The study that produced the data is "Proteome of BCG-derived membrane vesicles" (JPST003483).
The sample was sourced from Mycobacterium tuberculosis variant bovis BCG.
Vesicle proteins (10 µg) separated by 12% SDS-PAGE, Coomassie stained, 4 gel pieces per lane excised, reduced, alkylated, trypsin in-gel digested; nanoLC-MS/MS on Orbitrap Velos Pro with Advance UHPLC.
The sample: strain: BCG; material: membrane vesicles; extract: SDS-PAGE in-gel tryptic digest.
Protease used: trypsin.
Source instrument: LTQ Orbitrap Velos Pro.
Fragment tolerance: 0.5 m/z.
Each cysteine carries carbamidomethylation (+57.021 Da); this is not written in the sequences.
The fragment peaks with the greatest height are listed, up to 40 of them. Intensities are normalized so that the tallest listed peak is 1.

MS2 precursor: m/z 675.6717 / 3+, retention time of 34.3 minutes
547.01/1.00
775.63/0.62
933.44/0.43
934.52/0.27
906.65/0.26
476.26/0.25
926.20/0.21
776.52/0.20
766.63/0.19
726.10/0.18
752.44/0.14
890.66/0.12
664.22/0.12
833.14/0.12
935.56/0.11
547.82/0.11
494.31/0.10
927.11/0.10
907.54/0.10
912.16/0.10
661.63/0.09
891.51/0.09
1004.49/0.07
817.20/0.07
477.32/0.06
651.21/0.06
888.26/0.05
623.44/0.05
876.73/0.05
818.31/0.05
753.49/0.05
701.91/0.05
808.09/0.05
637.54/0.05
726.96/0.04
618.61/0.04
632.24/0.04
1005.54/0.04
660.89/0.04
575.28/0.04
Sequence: GRFDVGWDALREETFAR 99%
Modified residues: none
Formula: C90H133N27O27
Theoretical neutral mass: 2023.9864 Da
Error: +3.4 ppm
Cleavages seen: 12 of 16
Order not fixed by the main ion series: G1-R2, W7-D8, L10-R11, T14-F15
Fragment assignments:
476.26: b4
494.31: y4
547.01: y9++
575.28: b5
623.44: y5
632.24: b6
637.54: b11++
701.91: b12++
726.10: y12++
752.44: y6
753.49: y6 M+1
766.63: b13++ or y13-H2O++
775.63: y13++
833.14: y14++
890.66: b15++
906.65: y15++
926.20: b16++
933.44: b8
934.52: b8 M+1
1004.49: b9
1005.54: b9 M+1